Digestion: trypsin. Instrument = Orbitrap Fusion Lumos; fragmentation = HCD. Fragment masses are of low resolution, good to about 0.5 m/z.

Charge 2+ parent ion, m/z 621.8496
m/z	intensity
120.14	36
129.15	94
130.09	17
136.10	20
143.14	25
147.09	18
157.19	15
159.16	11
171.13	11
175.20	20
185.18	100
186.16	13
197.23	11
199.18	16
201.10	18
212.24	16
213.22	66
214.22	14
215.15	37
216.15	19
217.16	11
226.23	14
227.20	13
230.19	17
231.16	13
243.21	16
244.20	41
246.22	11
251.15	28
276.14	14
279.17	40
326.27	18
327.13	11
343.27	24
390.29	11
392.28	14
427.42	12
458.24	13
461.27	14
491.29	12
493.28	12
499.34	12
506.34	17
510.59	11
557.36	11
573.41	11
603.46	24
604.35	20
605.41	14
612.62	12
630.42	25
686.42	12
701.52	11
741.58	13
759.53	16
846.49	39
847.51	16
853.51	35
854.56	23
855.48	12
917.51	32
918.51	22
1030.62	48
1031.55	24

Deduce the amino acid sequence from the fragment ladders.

A neutral mass of 1241.685 Da follows from the precursor at m/z 621.8496 with charge 2+.

Stepping through the y ions from the C-terminus, beginning from water plus a proton (19.018):
y1 147.09: +128.07 = K/Q
y2 244.20: +97.11 = P
y3 343.27: +99.07 = V
y4 458.24: +114.97 = D
y5 573.41: +115.17 = D
y(n) 759.53: +186.12 = a mass that would fit W, or A + D, or E + G, or S + V
y(n) 846.49: +86.96 = S
y(n) 917.51: +71.02 = A
y(n) 1030.62: +113.11 = L/I
MH+ - last y ion: 212.07 = a mass that would fit D + P, or L/I + V

b ladder, read from the N-terminal end, beginning with a proton (1.007):
b2 213.22: +212.21 = a mass that would fit D + P, or L/I + V
b3 326.27: +113.05 = L/I

That gives [212.21]LAS[186.12]DDVP(K/Q); these steps do not settle the rest. I and L are not distinguished.

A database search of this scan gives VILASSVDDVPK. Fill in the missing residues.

212.21 Da is VI, whose residues add up to 212.152.
186.12 Da is SV, whose residues add up to 186.100.
Peptide mass: 1241.687 Da (calculated).

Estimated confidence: 0.99
Peak identities: 129.15 is y1-H2O, 147.09 is y1, 185.18 is a2, 213.22 is b2, 226.23 is y2-H2O, 244.20 is y2, 326.27 is b3, 343.27 is y3, 458.24 is y4, 573.41 is y5, 759.53 is y7, 846.49 is y8, 847.51 is y8 isotope, 917.51 is y9, 918.51 is y9 isotope, 1030.62 is y10, 1031.55 is y10 isotope